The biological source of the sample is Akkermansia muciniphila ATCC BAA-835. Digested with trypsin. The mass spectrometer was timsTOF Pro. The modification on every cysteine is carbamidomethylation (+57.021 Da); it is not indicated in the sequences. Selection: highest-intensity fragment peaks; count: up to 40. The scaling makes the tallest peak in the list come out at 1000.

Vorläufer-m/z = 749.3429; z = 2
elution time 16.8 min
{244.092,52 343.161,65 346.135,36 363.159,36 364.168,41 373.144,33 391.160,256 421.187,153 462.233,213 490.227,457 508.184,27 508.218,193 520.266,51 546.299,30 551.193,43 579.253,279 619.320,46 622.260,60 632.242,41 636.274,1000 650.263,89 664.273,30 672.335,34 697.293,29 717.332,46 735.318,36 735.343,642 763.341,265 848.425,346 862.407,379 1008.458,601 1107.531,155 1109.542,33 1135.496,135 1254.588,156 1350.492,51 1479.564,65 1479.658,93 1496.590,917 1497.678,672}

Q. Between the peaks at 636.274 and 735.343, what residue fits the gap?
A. The two peaks differ by 99.069; this matches valine (V), residue mass 99.068.

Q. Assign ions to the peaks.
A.
364.168 y3
421.187 y4
508.218 y5
579.253 y6
636.274 y7
735.343 y8
848.425 y9
1008.458 y10
1107.531 y11
1254.588 y12
244.092 b3
391.160 b4
490.227 b5
650.263 b6
763.341 b7
862.407 b8
717.332 y8-18
373.144 b4-18
632.242 b6-18
462.233 a5
622.260 a6
1497.678 parent

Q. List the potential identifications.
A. GGEFVCLVGASGCGK
Certainty: 0.99

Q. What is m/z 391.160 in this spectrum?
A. You are looking at b4 at m/z 391.160, which corresponds to the first 4 residues (GGEF), charge 1+.

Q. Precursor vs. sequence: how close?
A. The calculated m/z equals 749.3449; accordingly, the error equals -2.6 ppm.

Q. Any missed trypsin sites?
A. The peptide contains none.

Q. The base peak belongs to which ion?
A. m/z 636.274, ion y7, the last 7 residues (GASGCGK), charge 1+.